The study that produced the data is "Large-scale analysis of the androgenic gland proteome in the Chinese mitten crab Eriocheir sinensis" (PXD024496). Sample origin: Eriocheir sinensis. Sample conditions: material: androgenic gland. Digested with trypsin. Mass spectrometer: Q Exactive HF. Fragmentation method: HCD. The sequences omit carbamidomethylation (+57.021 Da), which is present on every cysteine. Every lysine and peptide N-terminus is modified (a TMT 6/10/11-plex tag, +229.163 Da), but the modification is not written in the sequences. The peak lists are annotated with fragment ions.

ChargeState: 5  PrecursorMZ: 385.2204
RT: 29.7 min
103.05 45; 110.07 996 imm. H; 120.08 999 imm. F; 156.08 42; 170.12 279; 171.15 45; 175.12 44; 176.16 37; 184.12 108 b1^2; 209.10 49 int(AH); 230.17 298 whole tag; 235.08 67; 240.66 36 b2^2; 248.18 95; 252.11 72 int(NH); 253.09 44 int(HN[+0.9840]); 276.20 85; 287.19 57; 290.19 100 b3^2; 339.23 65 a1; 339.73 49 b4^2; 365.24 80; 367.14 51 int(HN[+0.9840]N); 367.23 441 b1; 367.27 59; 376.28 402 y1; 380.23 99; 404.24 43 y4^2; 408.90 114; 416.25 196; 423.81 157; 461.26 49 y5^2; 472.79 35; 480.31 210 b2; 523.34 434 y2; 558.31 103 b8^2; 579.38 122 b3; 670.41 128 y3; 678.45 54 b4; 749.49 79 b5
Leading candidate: HIVVAHN[+0.9840]NHFFK
Match confidence: 80%
Other contenders: HIVVAHNN[+0.9840]HFFK (15%)
Measured neutral mass: 1921.066 Da